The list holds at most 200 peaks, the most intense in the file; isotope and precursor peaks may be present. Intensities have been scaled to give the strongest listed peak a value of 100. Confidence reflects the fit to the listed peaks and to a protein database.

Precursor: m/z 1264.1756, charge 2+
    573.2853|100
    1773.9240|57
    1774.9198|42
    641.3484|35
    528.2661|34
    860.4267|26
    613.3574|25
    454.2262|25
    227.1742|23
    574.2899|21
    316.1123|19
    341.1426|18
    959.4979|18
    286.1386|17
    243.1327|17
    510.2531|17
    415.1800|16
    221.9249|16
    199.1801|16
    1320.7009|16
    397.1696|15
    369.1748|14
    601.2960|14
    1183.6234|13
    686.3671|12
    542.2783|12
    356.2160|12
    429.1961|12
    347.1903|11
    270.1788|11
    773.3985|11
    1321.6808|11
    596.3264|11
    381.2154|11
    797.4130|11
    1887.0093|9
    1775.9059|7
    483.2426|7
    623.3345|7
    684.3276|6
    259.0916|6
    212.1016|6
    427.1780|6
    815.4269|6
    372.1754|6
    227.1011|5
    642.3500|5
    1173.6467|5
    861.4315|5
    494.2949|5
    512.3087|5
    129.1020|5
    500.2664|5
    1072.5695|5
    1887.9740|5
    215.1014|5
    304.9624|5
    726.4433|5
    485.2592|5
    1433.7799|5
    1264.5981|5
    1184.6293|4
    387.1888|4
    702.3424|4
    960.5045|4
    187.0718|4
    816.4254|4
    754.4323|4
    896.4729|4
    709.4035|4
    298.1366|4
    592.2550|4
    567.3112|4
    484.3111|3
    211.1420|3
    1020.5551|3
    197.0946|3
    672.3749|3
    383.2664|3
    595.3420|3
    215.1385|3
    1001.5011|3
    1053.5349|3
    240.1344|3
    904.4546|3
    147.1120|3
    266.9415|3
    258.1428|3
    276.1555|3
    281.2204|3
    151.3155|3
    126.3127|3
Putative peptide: LIEEGVLPNEIFTIVSSIPEAEK, 0.99
PTMs: none; Elemental formula: C115H187N25O38; Share of listed intensity explained: 68%; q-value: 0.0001; Organism: Mus musculus; Precursor neutral mass: 2526.337 Da
Identified fragments:
y1 147.1120
y2 276.1555
y3 347.1903
y5 573.2853
y6 686.3671
y7 773.3985
y8 860.4267
y9 959.4979
y10 1072.5695
y12 1320.7009
y13 1433.7799
y16 1773.9240
y17 1887.0093
b2 227.1742
b3 356.2160
b4 485.2592
b5 542.2783
b6 641.3484
b7 754.4323
y1-18 129.1020
y2-18 258.1428
b6-18 623.3345
a2 199.1801
int(EG) 187.0718
int(LP) 211.1420
int(PN) 212.1016
int(TI) 215.1385
int(PE) 227.1011
int(IE) 243.1327
int(EE) 259.0916
int(GVL) 270.1788
int(EGV) 286.1386
int(PEA) 298.1366
int(EEG) 316.1123
int(PNE) 341.1426
int(IEE) 372.1754
int(EEGV) 415.1800
int(PEAE) 427.1780
int(IEEG) 429.1961
int(LPNE) 454.2262
int(PNEIF) 601.2960
int(PNEIFT) 702.3424
y5 M+1 574.2899
b6 M+1 642.3500
y8 M+1 861.4315
y9 M+1 960.5045
y16 M+1 1774.9198

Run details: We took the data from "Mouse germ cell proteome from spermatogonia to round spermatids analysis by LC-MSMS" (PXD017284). Species sampled: Mus musculus. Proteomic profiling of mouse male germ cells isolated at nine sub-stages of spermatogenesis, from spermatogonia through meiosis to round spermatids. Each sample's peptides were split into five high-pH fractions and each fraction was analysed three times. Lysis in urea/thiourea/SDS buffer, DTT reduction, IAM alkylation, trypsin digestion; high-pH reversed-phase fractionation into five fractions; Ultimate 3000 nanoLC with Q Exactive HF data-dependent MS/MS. Experimental condition: material: male germ cells; fraction: fraction 3. Proteins were digested with trypsin. Instrument: Q Exactive HF; fragmentation: HCD.